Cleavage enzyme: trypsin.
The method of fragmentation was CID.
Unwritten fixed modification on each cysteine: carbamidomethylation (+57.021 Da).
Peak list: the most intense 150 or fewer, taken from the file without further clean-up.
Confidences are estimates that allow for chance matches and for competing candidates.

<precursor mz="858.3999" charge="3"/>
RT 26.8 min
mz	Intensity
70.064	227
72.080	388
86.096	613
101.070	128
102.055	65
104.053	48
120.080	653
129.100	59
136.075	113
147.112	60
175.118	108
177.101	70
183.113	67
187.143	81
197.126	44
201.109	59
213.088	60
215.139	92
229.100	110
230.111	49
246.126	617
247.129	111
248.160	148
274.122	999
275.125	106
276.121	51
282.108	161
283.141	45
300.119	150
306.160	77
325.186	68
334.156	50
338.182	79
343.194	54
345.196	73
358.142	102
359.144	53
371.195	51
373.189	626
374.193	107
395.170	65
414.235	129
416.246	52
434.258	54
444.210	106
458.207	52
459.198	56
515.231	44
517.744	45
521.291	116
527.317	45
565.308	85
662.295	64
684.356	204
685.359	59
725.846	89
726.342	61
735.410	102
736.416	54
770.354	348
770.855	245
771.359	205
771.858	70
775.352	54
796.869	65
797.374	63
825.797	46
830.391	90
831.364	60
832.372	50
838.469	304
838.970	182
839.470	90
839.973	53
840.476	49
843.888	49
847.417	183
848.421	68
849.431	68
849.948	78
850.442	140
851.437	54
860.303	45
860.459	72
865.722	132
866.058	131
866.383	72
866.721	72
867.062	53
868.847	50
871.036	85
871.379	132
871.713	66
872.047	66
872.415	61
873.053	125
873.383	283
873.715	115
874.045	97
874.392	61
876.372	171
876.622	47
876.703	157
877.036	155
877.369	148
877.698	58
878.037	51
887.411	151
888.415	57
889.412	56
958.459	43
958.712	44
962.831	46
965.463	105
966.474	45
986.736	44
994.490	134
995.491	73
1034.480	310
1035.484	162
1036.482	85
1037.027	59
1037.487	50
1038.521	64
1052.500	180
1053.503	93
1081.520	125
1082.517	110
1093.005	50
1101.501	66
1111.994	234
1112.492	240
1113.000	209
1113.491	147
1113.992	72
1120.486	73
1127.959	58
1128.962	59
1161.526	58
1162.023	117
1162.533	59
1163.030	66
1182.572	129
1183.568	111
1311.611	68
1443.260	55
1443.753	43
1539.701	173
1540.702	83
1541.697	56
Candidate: CIVPTCVGFPMETSFYYSSVTK, 99%
Calculated mass: 2572.1688 Da
Share of listed intensity explained: 52%
Backbone bonds with an ion: 15 of 21
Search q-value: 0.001
Measured neutral mass: 2572.178 Da
Peak assignments:
70.064 → imm P
72.080 → imm V
86.096 → imm L/I
102.055 → imm E
104.053 → imm M
120.080 → imm F
129.100 → y1-H2O
136.075 → imm Y
147.112 → y1
197.126 → internal VP
229.100 → internal PM
246.126 → a2
247.129 → a2 13C
248.160 → y2
274.122 → b2
275.125 → b2 13C
345.196 → a3
358.142 → internal PME
359.144 → internal PME 13C
373.189 → b3
374.193 → b3 13C
416.246 → y4-H2O
434.258 → y4
458.207 → internal VPTC
515.231 → internal PTCVG
521.291 → y5
662.295 → internal PTCVGF
684.356 → y6
685.359 → y6 13C
770.354 → y13++
770.855 → y13++ 13C
771.359 → y13++ 13C2
771.858 → y13++ 13C3
830.391 → b7
843.888 → y14++
847.417 → y7
848.421 → y7 13C
849.431 → y7 13C2
887.411 → b8
888.415 → b8 13C
889.412 → b8 13C2
994.490 → y8
995.491 → y8 13C
1034.480 → b9
1035.484 → b9 13C
1036.482 → b9 13C2
1037.487 → b9 13C3
1081.520 → y9
1082.517 → y9 13C
1182.572 → y10
1183.568 → y10 13C
1311.611 → y11
1539.701 → y13
1540.702 → y13 13C
1541.697 → y13 13C2